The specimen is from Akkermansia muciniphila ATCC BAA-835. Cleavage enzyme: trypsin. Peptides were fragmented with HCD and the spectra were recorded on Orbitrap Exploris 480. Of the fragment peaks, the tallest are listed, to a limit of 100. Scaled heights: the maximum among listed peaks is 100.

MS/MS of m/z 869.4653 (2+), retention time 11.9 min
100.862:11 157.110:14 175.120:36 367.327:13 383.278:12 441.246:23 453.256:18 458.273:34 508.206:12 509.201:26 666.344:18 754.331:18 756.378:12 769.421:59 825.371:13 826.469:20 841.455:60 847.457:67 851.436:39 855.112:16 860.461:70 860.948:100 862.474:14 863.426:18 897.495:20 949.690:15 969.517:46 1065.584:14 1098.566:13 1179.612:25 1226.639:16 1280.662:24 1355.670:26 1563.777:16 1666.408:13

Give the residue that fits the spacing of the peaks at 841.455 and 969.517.
A gap of 128.062 fits glutamine (Q), residue mass 128.059.

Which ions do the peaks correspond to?
y1-H2O (157.11); y1 (175.12); b3 (383.28); y4-NH3 (441.25); y4 (458.27); y13++ (756.38); b6 (769.42); y8 (841.46); precursor-H2O++ (860.46); precursor-NH3++ (860.95); b7 (897.50); y9 (969.52); b9 (1065.58); y10 (1098.57); b10 (1179.61); b11 (1280.66); y12 (1355.67)

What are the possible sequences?
ILREQEQPANTPVSR
Confidence in the match: 0.99

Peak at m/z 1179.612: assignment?
m/z 1179.612: b10, the first 10 residues (ILREQEQPAN), charge 1+.

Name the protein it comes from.
Uncharacterized protein (Amuc_1945, B2UNP2), residues 480 to 494.

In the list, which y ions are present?
y1, y4, y8, y9, y10, y12 and y13.

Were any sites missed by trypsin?
The enzyme failed to cut after R3, giving a count of 1.